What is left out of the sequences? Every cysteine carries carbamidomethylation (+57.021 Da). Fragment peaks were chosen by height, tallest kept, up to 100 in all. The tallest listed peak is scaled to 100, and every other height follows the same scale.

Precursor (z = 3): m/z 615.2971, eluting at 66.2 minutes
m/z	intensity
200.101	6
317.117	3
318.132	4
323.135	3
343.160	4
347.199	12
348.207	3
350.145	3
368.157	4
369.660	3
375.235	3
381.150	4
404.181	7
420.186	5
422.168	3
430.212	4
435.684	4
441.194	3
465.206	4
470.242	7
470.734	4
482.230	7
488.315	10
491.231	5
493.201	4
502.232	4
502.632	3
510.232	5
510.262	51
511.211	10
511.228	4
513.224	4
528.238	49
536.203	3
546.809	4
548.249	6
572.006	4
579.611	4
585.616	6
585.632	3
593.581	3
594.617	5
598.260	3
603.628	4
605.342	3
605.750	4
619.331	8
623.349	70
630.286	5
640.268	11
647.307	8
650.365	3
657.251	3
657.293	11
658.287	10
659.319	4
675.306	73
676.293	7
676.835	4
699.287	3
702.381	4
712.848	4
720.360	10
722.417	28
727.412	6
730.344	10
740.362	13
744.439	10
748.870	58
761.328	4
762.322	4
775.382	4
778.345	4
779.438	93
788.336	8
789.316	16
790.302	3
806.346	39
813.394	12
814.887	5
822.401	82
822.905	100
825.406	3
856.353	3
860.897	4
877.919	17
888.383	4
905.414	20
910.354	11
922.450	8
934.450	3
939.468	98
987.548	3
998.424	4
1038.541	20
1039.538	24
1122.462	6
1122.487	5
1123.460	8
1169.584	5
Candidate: PSASNAFMVCGVLYATR
Confidence: firm, 99%
PTMs: only the fixed ones | Molecular formula: C80H126N22O24S2 | Monoisotopic mass: 1842.8757 Da | Mass error: -3.4 ppm | Explained intensity: 54% | Bond coverage: 10 of 16 | Protein match: Olfactomedin-4 (OLFM4, Q6UX06) | Position in protein: 428-444 | Protein's organism: Homo sapiens | Measured neutral mass: 1842.869 Da
Assigned peaks: 347.199: y3 | 510.262: y4 | 623.349: y5 | 722.417: y6 | 779.438: y7 | 939.468: y8 | 470.242: y8(2+) | 1038.541: y9 | 1169.584: y10 | 343.160: b4 | 528.238: b6 | 675.306: b7 | 806.346: b8 | 905.414: b9 | 1122.462: b11 | 605.342: y5-H2O | 922.450: y8-NH3 | 510.232: b6-H2O | 511.211: b6-NH3 | 657.293: b7-H2O | 658.287: b7-NH3 | 788.336: b8-H2O | 789.316: b8-NH3 | 888.383: b9-NH3 | 420.186: internal SNAF | 430.212: internal CGVL | 1039.538: y9+i | 1123.460: b11+i

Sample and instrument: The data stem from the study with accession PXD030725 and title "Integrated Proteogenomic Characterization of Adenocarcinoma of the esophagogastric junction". Sample species: Homo sapiens. The sample: material: esophagogastric junction tissue. Proteolysis was carried out with trypsin. Instrument used: autoflex.